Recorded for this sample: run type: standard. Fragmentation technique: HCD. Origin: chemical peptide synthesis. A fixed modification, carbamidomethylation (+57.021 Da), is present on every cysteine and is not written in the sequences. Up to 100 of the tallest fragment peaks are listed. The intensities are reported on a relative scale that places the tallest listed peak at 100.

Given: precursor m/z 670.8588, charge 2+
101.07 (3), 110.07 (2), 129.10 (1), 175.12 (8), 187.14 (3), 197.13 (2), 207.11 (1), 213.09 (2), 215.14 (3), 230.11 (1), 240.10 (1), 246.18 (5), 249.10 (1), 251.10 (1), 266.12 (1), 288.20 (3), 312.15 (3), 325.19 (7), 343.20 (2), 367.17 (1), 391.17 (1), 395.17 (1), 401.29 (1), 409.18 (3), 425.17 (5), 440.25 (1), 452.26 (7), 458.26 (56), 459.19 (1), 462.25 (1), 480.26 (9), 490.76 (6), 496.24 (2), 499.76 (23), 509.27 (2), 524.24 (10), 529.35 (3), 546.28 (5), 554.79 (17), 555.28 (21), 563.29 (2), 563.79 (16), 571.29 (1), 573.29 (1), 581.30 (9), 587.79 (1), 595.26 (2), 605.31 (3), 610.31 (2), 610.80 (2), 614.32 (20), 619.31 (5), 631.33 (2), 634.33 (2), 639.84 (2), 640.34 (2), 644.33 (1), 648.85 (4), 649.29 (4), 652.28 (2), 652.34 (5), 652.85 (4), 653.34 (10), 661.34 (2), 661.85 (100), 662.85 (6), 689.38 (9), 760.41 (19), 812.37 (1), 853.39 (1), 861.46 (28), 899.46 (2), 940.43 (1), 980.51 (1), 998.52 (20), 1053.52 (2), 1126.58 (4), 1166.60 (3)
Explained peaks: 175.12 -> y_1 +R | 288.20 -> y_2 +L | 401.29 -> y_3 +L | 529.35 -> y_4 +Q | 689.38 -> y_5 +C | 760.41 -> y_6 +A | 861.46 -> y_7 +T | 998.52 -> y_8 +H | 499.76 -> y_8++ | 1126.58 -> y_9 +Q | 563.79 -> y_9++ | 614.32 -> y_10++ +T | 215.14 -> b_2 +LT | 343.20 -> b_3 +Q | 480.26 -> b_4 +H | 581.30 -> b_5 +T | 652.34 -> b_6 +A | 812.37 -> b_7 +C | 940.43 -> b_8 +Q | 1053.52 -> b_9 +L | 1166.60 -> b_10 +L | 980.51 -> y_8-H2O | 490.76 -> y_8-H2O++ | 554.79 -> y_9-H2O++ | 555.28 -> y_9-NH3++ | 605.31 -> y_10-H2O++ | 197.13 -> b_2-H2O | 325.19 -> b_3-H2O | 462.25 -> b_4-H2O | 563.29 -> b_5-H2O | 634.33 -> b_6-H2O | 187.14 -> a_2 | 452.26 -> a_4 | 661.85 -> p-H2O++ | 230.11 -> internal TQ | 266.12 -> internal QH | 367.17 -> internal TQH | 101.07 -> Q immonium | 110.07 -> H immonium
Call: LTQHTACQLLR (near certain)
Mods: only the fixed ones
Monoisotopic mass: 1339.7031 Da
Share of listed intensity explained: 70%
Observed mass: 1339.703 Da